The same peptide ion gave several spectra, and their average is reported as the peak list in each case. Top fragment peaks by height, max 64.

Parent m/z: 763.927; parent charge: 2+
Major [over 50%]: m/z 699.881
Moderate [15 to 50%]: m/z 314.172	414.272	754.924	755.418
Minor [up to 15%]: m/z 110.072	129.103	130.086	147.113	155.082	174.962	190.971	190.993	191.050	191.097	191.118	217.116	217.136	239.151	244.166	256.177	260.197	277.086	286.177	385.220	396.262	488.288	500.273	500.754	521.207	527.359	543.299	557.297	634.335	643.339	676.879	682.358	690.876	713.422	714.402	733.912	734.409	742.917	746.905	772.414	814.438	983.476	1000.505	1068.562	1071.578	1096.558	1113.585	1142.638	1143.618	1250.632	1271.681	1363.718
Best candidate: VREAAMRGEIPGLK - 99%
Modified residues: none; Theoretical neutral mass: 1525.8399 Da; Explained intensity: 46%; Backbone bonds with an ion: 7 of 13; Protein's organism: Escherichia coli; Stretches of unproven order: V1-R2, A4-R7, G8-E9, P11-G12
What each peak is: 129.103 = y1-H2O | 130.086 = y1-NH3 | 147.113 = y1 | 155.082 = int. PG | 239.151 = b2-NH3 | 256.177 = b2 | 260.197 = y2 | 385.220 = b3 | 396.262 = y4-H2O | 414.272 = y4 | 500.754 = b9 2+ | 527.359 = y5 | 557.297 = b10 2+ | 634.335 = b12 2+ | 682.358 = b13-NH3 2+ | 690.876 = b13 2+ | 713.422 = y7 | 754.924 = precursor-H2O 2+ | 755.418 = precursor-NH3 2+ | 814.438 = b7 | 983.476 = b9-NH3 | 1000.505 = b9 | 1096.558 = b10-NH3 | 1113.585 = b10 | 1142.638 = y11 | 1250.632 = b12-NH3 | 1271.681 = y12 | 1363.718 = b13-NH3

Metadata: The specimen is from Escherichia coli. Fragmentation mode: HCD.